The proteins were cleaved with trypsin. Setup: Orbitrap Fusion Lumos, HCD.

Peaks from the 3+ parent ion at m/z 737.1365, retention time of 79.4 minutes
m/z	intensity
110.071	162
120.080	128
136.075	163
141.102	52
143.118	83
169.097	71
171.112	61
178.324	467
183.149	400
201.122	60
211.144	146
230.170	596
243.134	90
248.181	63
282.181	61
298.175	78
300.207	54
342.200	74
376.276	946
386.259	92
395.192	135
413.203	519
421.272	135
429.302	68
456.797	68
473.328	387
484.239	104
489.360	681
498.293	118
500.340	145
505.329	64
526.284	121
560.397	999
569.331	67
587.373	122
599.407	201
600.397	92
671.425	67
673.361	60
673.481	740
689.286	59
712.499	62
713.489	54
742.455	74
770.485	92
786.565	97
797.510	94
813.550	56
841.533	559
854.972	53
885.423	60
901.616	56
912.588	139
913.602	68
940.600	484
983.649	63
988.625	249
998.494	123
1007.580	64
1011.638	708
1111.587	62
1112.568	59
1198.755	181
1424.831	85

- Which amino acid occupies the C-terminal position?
  K (lysine).

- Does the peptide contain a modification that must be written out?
  Yes. Modification(s): a TMT 6/10/11-plex tag on K4 and a TMT 6/10/11-plex tag on K17.

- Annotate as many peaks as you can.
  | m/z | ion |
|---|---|
| 376.276 | y1 |
| 489.360 | y2 |
| 560.397 | y3 |
| 673.481 | y4 |
| 786.565 | y5 |
| 988.625 | y7 |
| 1198.755 | y9 |
| 171.112 | b2 |
| 599.407 | b4 |
| 300.207 | b4 2+ |
| 712.499 | b5 |
| 841.533 | b6 |
| 421.272 | b6 2+ |
| 940.600 | b7 |
| 1011.638 | b8 |
| 143.118 | a2 |
| 983.649 | a8 |
| 141.102 | internal-AP-CO |
| 169.097 | internal-AP |
| 183.149 | internal-PI-CO |
| 201.122 | internal-IS |
| 211.144 | internal-PI |
| 243.134 | internal-LE |
| 282.181 | internal-API |
| 298.175 | internal-PIS |
| 342.200 | internal-LEV |
| 413.203 | internal-PISD |
| 429.302 | internal-AK[+229.1629] |
| 500.340 | internal-AAK[+229.1629] |
| 526.284 | internal-PISDI |
| 671.425 | internal-AK[+229.1629]LE |
| 230.170 | whole tag |

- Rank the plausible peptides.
  VAAK[+229.1629]LEVAPISDIIAIK[+229.1629], 0.99

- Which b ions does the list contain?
  b2, b4, b5, b6, b7 and b8.

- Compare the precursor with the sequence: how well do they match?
  The calculated m/z is 737.1360, so the error is +0.6 ppm.

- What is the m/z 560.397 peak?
  For m/z 560.397, the assignment is y3: the last 3 residues (AIK), charge 1+.

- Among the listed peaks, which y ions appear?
  y1, y2, y3, y4, y5, y7 and y9.